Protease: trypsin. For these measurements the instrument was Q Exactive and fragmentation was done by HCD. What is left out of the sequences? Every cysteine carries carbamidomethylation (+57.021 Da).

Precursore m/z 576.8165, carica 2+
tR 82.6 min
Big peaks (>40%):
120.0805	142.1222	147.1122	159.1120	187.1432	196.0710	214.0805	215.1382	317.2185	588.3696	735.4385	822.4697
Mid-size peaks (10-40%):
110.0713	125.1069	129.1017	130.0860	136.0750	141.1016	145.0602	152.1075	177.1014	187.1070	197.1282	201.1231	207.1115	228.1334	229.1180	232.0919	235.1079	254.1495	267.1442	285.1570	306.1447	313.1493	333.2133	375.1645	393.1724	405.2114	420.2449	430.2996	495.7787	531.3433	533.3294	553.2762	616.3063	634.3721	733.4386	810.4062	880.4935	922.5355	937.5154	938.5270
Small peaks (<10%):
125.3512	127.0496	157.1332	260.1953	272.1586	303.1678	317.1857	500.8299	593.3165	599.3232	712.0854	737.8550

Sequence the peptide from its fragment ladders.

With a charge of 2+, the precursor at m/z 576.8165 amounts to 1151.618 Da as a neutral molecule.

y ladder as read from the C-terminus, with water plus a proton (19.018) as the base:
y1 147.1122: +128.0944 = K
y2 260.1953: +113.0831 = L/I
y3 317.2185: +57.0232 = G
y4 430.2996: +113.0811 = L/I
y5 531.3433: +101.0437 = T
y6 588.3696: +57.0263 = G
y7 735.4385: +147.0689 = F
y8 822.4697: +87.0312 = S
What remains between the final y ion and the whole peptide (MH+)? 330.16 = a gap, not read here

From a start of one proton (1.007), the b ions read from the N-terminal end:
b2 145.0602: +144.0529 = a gap that may be G + S (this step gives no order)
b3 232.0919: +87.0317 = S

Across the two ladders, b 232.0919 to the complement of y 822.4697: 99.07 = V

So far the sequence reads (144.0529 Da)SVSFGTLGLK, with masses in place of the unread parts. Mass does not tell L from I, so L stands for either.

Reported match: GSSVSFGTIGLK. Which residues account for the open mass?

GS weighs 144.053, for the gap of 144.0529.
Whole peptide: calculated 1151.619 Da, measured 1151.618.

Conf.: 99%
Ion assignments:
120.0805: imm(F)
127.0496: b2-18
129.1017: y1-18
130.0860: y1-17
145.0602: b2
147.1122: y1
214.0805: b3-18
232.0919: b3
260.1953: y2
306.1447: int. FGT
313.1493: b4-18
317.2185: y3
393.1724: int. SFGT
430.2996: y4
495.7787: y10-18^2
531.3433: y5
588.3696: y6
735.4385: y7
822.4697: y8
Looks chimeric with: LTGFVTISSVK, charge 2, m/z 576.34; its peaks: b2 215.1382, b3 272.1586, y3 333.2133, y4 420.2449, y5 533.3294, y6 634.3721, y7 733.4386